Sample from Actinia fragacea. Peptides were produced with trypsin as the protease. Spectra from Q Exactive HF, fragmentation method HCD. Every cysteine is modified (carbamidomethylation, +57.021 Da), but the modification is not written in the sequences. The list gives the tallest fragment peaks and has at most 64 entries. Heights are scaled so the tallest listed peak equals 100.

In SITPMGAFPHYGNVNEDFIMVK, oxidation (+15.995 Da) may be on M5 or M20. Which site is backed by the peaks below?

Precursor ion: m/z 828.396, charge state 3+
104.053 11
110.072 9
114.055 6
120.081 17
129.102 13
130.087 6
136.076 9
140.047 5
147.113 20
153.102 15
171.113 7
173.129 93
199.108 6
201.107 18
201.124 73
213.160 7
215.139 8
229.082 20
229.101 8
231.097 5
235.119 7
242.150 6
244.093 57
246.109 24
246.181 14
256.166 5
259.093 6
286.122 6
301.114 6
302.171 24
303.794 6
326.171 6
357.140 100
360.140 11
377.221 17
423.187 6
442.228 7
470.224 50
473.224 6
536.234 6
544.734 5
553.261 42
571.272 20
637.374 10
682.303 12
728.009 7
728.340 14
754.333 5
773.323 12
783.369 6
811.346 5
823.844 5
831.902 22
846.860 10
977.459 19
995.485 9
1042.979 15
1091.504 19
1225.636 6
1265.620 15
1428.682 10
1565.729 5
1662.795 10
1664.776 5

SITPM(+15.99)GAFPHYGNVNEDFIMVK, with M5 as the site. Ion evidence (y3 at 377.221, y14++ at 831.902 and y11 at 1265.620) fits M5, not M20.

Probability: 99%
Peak annotations:
  147.113 y1
  246.181 y2
  377.221 y3
  637.374 y5
  995.485 y8
  1265.620 y11
  1428.682 y12
  1565.729 y13
  783.369 y13++
  1662.795 y14
  831.902 y14++
  1042.979 y18++
  1091.504 y19++
  728.009 y19+++
  201.124 b2
  302.171 b3
  129.102 y1-H2O
  130.087 y1-NH3
  173.129 a2
  171.113 internal TP-CO
  199.108 internal TP
  215.139 internal IT
  235.119 internal PH
  244.093 internal NE
  104.053 M immonium
  110.072 H immonium
  120.081 F immonium
  136.076 Y immonium
  728.340 y19+++ 13C